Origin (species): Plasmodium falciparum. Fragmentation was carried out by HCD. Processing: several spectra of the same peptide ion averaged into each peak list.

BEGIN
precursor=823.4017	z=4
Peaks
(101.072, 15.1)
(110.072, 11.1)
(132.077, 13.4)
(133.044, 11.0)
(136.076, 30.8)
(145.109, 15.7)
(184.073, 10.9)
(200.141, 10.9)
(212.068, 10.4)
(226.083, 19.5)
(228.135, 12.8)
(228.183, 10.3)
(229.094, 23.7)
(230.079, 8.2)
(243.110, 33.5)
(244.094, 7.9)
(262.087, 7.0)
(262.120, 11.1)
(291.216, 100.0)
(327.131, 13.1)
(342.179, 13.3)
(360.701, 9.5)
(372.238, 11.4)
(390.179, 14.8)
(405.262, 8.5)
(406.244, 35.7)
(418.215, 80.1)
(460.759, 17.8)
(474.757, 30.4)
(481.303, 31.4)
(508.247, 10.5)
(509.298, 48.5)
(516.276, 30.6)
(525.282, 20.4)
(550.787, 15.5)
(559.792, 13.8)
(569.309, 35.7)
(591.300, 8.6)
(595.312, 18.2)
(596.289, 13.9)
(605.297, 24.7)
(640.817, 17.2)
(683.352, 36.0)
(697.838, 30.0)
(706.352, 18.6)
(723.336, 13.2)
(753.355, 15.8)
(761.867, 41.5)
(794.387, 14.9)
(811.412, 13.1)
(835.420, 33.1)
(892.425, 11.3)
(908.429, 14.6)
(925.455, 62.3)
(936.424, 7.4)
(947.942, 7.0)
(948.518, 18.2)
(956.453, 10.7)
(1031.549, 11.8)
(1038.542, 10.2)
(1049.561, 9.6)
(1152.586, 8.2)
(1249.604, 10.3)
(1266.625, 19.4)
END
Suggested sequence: [+144.1021]-INHPNDITC[+57.0215]ANQFNQINNINQNYDK[+144.1021] (firm, 99%)
Monoisotopic mass: 3289.5778 Da | Matched intensity: 83% | Order not shown by the fragments: I1-N2, P4-N5, F13-N14
Identified fragments:
| m/z | ion |
|---|---|
| 291.216 | y1 |
| 406.244 | y2 |
| 569.309 | y3 |
| 683.352 | y4 |
| 342.179 | y4(2+) |
| 811.412 | y5 |
| 925.455 | y6 |
| 1038.542 | y7 |
| 1152.586 | y8 |
| 1266.625 | y9 |
| 372.238 | b2 |
| 509.298 | b3 |
| 360.701 | b5(2+) |
| 835.420 | b6 |
| 418.215 | b6(2+) |
| 474.757 | b7(2+) |
| 1049.561 | b8 |
| 525.282 | b8(2+) |
| 605.297 | b9(2+) |
| 640.817 | b10(2+) |
| 697.838 | b11(2+) |
| 761.867 | b12(2+) |
| 892.425 | b14(2+) |
| 956.453 | b15(2+) |
| 794.387 | y5-NH3 |
| 908.429 | y6-NH3 |
| 1249.604 | y9-NH3 |
| 1031.549 | b8-H2O |
| 516.276 | b8-H2O(2+) |
| 596.289 | b9-H2O(2+) |
| 753.355 | b12-NH3(2+) |
| 947.942 | b15-NH3(2+) |
| 481.303 | a3 |
| 200.141 | IN-CO internal |
| 228.135 | IN internal |
| 229.094 | NN internal |
| 230.079 | ND internal |
| 243.110 | NQ internal |
| 262.087 | TC[+57.0215] internal |
| 262.120 | FN internal |
| 327.131 | PND internal |
| 390.179 | NQF internal |
| 101.072 | Q immonium |
| 110.072 | H immonium |
| 133.044 | C(cam) immonium |
| 136.076 | Y immonium |
| 145.109 | intact tag |